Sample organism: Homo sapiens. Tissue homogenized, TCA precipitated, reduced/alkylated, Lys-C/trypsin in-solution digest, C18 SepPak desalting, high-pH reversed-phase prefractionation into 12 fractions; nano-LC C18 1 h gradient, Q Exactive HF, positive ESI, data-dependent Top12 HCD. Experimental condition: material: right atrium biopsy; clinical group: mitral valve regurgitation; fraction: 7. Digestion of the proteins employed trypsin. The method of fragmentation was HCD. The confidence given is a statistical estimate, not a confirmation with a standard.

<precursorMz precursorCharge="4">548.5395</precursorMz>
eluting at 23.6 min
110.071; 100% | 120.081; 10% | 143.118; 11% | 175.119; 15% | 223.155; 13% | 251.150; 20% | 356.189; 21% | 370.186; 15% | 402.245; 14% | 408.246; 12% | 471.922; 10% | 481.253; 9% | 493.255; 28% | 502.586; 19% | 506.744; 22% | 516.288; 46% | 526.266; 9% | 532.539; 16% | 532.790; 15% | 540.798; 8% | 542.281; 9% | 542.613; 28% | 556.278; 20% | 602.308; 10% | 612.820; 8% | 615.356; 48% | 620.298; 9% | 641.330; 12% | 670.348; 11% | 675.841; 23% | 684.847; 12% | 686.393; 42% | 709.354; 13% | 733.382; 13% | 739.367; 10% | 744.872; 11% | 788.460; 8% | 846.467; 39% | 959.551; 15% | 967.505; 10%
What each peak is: [(175.119, "y1 +R"), (402.245, "y4 +GVA"), (516.288, "y5 +N"), (615.356, "y6 +V"), (686.393, "y7 +A"), (967.505, "y10 +GSH"), (540.798, "y11²⁺ +I"), (670.348, "y13²⁺ +C(cam)V"), (602.308, "b5"), (739.367, "b6 +H"), (370.186, "b6²⁺"), (506.744, "b8²⁺ +LC(cam)"), (556.278, "b9²⁺ +V"), (612.820, "b10²⁺ +I"), (641.330, "b11²⁺ +G"), (684.847, "b12²⁺ +S"), (502.586, "b13³⁺ +H"), (526.266, "b14³⁺ +A"), (675.841, "b12-H2O²⁺"), (532.539, "prec-CH4SO⁴⁺"), (223.155, "int(HL-CO)"), (251.150, "int(HL)"), (110.071, "immonium H"), (532.790, "prec-CH4SO⁴⁺ 13C")]
What it could be:
#1 RINM(ox)AHLC(cam)VIGSHAVNGVAR (99%)
Mods: oxidation on M4 and carbamidomethylation on C8 | Formula: C91H155N33O26S2 | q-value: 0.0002 | Protein match: Glycogen phosphorylase, brain form (PYGB, P11216) | Organism: Homo sapiens | Residues the ladder does not order: R1-A5, G17-A19